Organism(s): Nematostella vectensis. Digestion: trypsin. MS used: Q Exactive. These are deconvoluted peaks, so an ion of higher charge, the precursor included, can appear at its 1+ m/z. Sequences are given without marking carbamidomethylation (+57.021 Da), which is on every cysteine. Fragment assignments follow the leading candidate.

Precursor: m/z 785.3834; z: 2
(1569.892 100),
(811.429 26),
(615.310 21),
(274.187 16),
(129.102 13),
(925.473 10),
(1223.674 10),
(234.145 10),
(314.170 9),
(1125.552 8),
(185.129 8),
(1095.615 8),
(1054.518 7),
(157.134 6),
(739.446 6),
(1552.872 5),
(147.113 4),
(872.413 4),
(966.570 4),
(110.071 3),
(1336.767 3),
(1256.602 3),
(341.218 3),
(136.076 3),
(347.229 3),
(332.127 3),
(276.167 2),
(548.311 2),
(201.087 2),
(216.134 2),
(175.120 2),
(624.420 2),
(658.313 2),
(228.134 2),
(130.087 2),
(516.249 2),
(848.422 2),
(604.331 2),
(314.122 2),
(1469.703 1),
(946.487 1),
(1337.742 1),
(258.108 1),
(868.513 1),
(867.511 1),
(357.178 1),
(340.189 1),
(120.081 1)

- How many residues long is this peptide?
  14 residues in total.

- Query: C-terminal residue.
  Arginine, symbol R.

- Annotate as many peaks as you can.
  811.429	y(7)
615.310	y(5)
274.187	y(2)
925.473	y(8)
314.170	b(3)
1125.552	y(10)
185.129	b(2)
1054.518	y(9)
157.134	a(2)
1256.602	y(11)
332.127	EMA internal
175.120	y(1)
516.249	b(5)

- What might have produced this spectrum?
  ALEMAENPVPEDVR
Probability correct: 99%